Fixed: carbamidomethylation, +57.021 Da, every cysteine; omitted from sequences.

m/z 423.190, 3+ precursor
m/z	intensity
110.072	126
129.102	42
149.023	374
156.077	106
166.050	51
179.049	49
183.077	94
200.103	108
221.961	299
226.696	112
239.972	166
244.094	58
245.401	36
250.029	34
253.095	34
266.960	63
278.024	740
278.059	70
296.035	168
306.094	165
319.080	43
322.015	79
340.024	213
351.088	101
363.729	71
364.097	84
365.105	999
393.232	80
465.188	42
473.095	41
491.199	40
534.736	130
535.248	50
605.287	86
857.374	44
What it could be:
1. AQPNHDPNTHH	leaning, 70%
Observed mass: 1266.548 Da
Assigned peaks: {"Imm-H": 110.072, "y1": 156.077, "b2-17": 183.077, "b2": 200.103, "y4-17": 491.199, "y9(2+)": 534.736, "y5": 605.287, "y7": 857.374}

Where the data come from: organism=Homo sapiens. Sample conditions: material: cell lysate immunoprecipitate; genotype: USP20-Flag overexpression; treatment: anti-Flag (USP20-Flag) pull-down. Protein cleavage by trypsin. Instrument | Orbitrap Exploris 480. The software merged each recognised isotope cluster into one peak at charge 1.